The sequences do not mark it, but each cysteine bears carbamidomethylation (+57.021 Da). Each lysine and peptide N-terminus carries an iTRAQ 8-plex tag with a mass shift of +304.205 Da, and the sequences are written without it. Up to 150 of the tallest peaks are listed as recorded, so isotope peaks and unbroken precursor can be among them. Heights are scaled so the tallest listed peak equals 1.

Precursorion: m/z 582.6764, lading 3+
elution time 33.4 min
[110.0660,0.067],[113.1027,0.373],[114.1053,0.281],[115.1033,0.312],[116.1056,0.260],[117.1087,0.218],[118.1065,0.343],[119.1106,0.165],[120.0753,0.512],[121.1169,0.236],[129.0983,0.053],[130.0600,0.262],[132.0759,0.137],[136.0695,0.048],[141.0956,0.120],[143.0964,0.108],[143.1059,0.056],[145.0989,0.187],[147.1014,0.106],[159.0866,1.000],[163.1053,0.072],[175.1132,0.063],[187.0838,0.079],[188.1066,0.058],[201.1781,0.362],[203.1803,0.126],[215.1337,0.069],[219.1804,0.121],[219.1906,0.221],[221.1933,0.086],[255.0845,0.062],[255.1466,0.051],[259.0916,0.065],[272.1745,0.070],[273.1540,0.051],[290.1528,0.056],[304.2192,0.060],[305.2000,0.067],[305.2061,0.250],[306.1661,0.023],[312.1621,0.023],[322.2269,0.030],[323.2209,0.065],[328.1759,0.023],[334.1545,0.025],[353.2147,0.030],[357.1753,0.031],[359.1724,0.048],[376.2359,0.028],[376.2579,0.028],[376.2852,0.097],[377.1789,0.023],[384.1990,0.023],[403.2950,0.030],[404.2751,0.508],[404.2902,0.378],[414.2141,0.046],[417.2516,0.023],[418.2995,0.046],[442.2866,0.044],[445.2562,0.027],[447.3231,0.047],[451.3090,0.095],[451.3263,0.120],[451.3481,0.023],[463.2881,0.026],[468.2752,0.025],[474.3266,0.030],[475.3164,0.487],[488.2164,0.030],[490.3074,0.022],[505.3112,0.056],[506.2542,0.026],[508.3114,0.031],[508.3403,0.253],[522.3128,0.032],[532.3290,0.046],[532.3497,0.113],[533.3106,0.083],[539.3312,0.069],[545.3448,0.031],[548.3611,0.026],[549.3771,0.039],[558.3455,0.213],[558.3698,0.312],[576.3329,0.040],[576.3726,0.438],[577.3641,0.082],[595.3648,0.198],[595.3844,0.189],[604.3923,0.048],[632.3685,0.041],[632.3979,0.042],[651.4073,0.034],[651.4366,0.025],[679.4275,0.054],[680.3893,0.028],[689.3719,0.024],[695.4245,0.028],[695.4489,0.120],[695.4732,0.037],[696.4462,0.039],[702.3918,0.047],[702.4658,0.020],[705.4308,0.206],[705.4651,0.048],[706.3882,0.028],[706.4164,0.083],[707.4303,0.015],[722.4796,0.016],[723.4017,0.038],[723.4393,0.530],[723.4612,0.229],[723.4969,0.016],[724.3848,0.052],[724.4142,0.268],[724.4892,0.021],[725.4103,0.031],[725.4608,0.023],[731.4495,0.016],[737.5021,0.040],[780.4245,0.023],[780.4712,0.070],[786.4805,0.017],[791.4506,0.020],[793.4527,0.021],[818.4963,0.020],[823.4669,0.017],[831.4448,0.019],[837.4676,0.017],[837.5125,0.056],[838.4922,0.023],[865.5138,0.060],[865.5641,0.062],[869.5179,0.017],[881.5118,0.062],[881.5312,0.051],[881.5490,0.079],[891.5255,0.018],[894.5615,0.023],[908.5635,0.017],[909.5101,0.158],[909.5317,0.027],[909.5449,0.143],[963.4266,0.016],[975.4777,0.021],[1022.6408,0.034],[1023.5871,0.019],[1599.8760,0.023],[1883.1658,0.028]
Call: VATFWIESGK
How sure: confident
Molecular formula: C68[13C]14H128N18[15N]2O21; Calculated monoisotopic mass: 1744.9973 Da; Error: +5.7 ppm; Explained intensity: 40%; Observed mass: 1745.007 Da
Explained peaks:
  451.33 y1
  508.34 y2
  595.36 y3
  724.41 y4
  837.51 y5
  1023.59 y6
  404.28 b1
  475.32 b2
  576.37 b3
  723.44 b4
  909.51 b5
  577.36 y3-H2O
  706.42 y4-H2O
  558.35 b3-H2O
  705.43 b4-H2O
  376.29 a1
  447.32 a2
  548.36 a3
  113.10 reporter
  114.11 reporter
  115.10 reporter
  116.11 reporter
  117.11 reporter
  118.11 reporter
  119.11 reporter
  121.12 reporter

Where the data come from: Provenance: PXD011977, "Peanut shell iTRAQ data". The sample comes from Arachis hypogaea. Conditions of this sample: run type: fraction series; material: shell; extract: high-pH reversed-phase peptide fraction; itraq channels: mixed treatment conditions. enzyme=trypsin. Instrument used: TripleTOF 5600.